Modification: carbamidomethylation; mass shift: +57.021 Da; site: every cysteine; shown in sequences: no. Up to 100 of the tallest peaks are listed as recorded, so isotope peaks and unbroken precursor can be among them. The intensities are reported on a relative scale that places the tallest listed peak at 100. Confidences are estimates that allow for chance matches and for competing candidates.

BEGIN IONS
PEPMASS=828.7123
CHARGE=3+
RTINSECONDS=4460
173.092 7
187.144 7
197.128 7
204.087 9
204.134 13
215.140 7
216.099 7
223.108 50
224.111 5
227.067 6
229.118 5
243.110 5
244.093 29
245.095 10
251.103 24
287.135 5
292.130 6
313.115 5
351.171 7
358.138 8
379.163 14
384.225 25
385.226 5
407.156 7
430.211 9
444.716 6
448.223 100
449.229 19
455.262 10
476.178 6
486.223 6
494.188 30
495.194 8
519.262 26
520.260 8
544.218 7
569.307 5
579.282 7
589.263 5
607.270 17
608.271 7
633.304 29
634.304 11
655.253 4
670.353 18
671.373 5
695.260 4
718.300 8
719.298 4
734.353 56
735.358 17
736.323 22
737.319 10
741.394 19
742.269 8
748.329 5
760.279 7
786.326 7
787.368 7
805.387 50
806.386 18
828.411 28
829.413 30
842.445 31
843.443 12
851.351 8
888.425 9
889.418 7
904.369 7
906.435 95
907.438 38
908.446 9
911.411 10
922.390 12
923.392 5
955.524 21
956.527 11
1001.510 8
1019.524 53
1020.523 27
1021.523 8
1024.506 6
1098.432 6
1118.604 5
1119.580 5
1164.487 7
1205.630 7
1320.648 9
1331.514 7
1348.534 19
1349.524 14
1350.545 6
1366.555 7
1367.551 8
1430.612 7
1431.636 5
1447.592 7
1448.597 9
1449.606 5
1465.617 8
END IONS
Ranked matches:
1. SYQDLEDANQDSVITATNAPM[Oxidation]GK	high
Calculated mass: 2483.1122 Da
Error: +1.1 ppm
Bond coverage: 19 of 22
Source protein: Uncharacterized protein (RvY_01315-1, A0A1D1UFW2)
Position in protein: 63-85
Precursor neutral mass: 2483.115 Da
Order not fixed by the main ion series: S1-Y2, N9-Q10, G22-K23
Fragment assignments:
| m/z | ion |
|---|---|
| 173.092 | internal TA |
| 187.144 | internal IT-CO |
| 197.128 | internal IT-H2O |
| 204.134 | y2 |
| 215.140 | internal IT |
| 216.099 | y4-NH3^2 |
| 223.108 | a2 |
| 224.111 | a2 M+1 |
| 229.118 | internal DL |
| 243.110 | internal NQ |
| 244.093 | internal QD |
| 245.095 | internal PM[Oxidation] |
| 251.103 | b2 |
| 287.135 | internal ATN |
| 292.130 | internal YQ |
| 351.171 | y3 |
| 358.138 | internal NQD |
| 379.163 | b3 |
| 384.225 | y4-CH4SO |
| 385.226 | y4-CH4SO M+1 |
| 407.156 | internal YQD |
| 430.211 | y4-H2O |
| 444.716 | y9-H2O^2 |
| 448.223 | y4 |
| 449.229 | y4 M+1 |
| 455.262 | y5-CH4SO |
| 476.178 | b4-H2O |
| 486.223 | internal QDLE |
| 494.188 | b4 |
| 495.194 | b4 M+1 |
| 519.262 | y5 |
| 569.307 | y6-CH4SO |
| 579.282 | a5 |
| 589.263 | b5-H2O |
| 607.270 | b5 |
| 608.271 | b5 M+1 |
| 633.304 | y6 |
| 634.304 | y6 M+1 |
| 670.353 | y7-CH4SO |
| 718.300 | b6-H2O |
| 719.298 | b6-H2O M+1 |
| 734.353 | y7 |
| 735.358 | y7 M+1 |
| 736.323 | b6 |
| 741.394 | y8-CH4SO |
| 787.368 | y8-H2O |
| 805.387 | y8 |
| 806.386 | y8 M+1 |
| 842.445 | y9-CH4SO |
| 843.443 | y9-CH4SO M+1 |
| 851.351 | b7 |
| 888.425 | y9-H2O |
| 889.418 | y9-NH3 |
| 904.369 | b8-H2O |
| 906.435 | y9 |
| 907.438 | y9 M+1 |
| 908.446 | y9 M+2 |
| 922.390 | b8 |
| 923.392 | b8 M+1 |
| 955.524 | y10-CH4SO |
| 956.527 | y10-CH4SO M+1 |
| 1001.510 | y10-H2O |
| 1019.524 | y10 |
| 1020.523 | y10 M+1 |
| 1021.523 | y10 M+2 |
| 1118.604 | y11 |
| 1164.487 | b10 |
| 1205.630 | y12 |
| 1320.648 | y13 |
| 1348.534 | b12-H2O |
| 1366.555 | b12 |
| 1367.551 | b12 M+1 |
| 1447.592 | b13-H2O |
| 1448.597 | b13-NH3 |
| 1449.606 | b13-NH3 M+1 |
| 1465.617 | b13 |

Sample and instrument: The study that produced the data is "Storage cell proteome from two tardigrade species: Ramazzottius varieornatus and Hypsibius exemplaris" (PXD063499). Organisms in this study: Ramazzottius varieornatus and Hypsibius exemplaris. Two tardigrade species with different desiccation tolerance were compared by proteomics of their isolated storage cells, aiming to identify protein differences that could explain the tolerance disparity. Storage cells were isolated from starved adult animals of each species. Sample details: material: storage cells; treatment: starved 48 h. Proteolytic enzyme: trypsin. Instrument = Orbitrap Exploris 480; fragmentation = HCD.